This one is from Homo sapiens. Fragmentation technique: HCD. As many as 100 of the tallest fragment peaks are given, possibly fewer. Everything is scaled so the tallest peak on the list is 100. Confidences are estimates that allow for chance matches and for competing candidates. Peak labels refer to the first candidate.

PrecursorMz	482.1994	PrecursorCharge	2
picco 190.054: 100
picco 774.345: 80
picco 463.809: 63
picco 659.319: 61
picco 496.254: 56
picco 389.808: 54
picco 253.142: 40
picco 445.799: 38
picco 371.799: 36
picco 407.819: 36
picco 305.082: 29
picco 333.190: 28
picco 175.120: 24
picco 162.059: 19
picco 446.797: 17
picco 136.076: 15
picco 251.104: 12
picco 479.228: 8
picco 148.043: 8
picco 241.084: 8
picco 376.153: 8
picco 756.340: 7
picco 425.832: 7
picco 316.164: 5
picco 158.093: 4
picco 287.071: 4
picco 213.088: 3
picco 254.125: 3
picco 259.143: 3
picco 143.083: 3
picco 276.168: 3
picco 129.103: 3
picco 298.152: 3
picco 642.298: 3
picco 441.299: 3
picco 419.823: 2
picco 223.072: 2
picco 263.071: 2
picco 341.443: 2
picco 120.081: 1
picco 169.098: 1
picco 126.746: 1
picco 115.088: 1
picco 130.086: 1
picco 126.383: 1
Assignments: b1 = 190.054, y6 = 774.345, y5 = 659.319, y4 = 496.254, b2 = 305.082, y3 = 333.190, y1 = 175.120, a1 = 162.059, imm Y = 136.076, y4-NH3 = 479.228, b2-CH4SO = 241.084, y6-H2O = 756.340, y3-NH3 = 316.164, y1-NH3 = 158.093, b2-H2O = 287.071, y2-NH3 = 259.143, y2 = 276.168
Peptide matches:
* (+42.01)-M(+15.99)DYYGTR | very strong
Error: +4.0 ppm | Share of listed intensity explained: 56% | Cleavages seen: 6 of 6 | Organism: Homo sapiens | Order not fixed by the main ion series: none